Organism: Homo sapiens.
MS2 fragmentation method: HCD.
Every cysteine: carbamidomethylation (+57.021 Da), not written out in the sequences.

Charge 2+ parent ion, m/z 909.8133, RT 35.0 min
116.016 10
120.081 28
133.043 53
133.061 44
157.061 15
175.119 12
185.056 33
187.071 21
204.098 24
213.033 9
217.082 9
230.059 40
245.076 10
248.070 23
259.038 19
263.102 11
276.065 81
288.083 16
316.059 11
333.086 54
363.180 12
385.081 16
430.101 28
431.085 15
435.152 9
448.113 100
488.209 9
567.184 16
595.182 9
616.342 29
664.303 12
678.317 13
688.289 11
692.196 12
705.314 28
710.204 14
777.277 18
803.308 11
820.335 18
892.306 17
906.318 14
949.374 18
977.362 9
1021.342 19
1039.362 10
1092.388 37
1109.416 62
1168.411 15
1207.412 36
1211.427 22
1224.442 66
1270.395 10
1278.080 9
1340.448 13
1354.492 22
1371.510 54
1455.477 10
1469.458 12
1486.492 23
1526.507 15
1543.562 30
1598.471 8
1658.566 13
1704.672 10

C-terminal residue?
It is asparagine (N).

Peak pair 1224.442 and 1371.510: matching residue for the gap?
Delta = 147.068; match: phenylalanine (F) (residue mass 147.068).

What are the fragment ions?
{"120.081": "F immonium", "133.043": "a1", "133.061": "y1", "187.071": "y2-NH3", "204.098": "y2", "217.082": "int TD", "245.076": "int ED", "248.070": "a2", "263.102": "int DF", "276.065": "b2", "288.083": "int DGD", "333.086": "b3", "430.101": "b4-H2O", "435.152": "int DGDF", "448.113": "b4", "488.209": "int DRTD", "567.184": "a5", "595.182": "b5", "688.289": "y6-NH3", "692.196": "b6-H2O", "705.314": "y6", "710.204": "b6", "803.308": "y7-NH3", "820.335": "y7", "949.374": "y8", "1092.388": "y9-NH3", "1109.416": "y9", "1207.412": "y10-NH3", "1224.442": "y10", "1270.395": "b10", "1354.492": "y11-NH3", "1371.510": "y11", "1469.458": "b12-NH3", "1486.492": "b12", "1543.562": "y13"}

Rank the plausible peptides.
CDGDFDCEDRTDEAN
P(correct): 99%

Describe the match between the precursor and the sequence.
By calculation the m/z is 909.8125, which means an error of +0.9 ppm.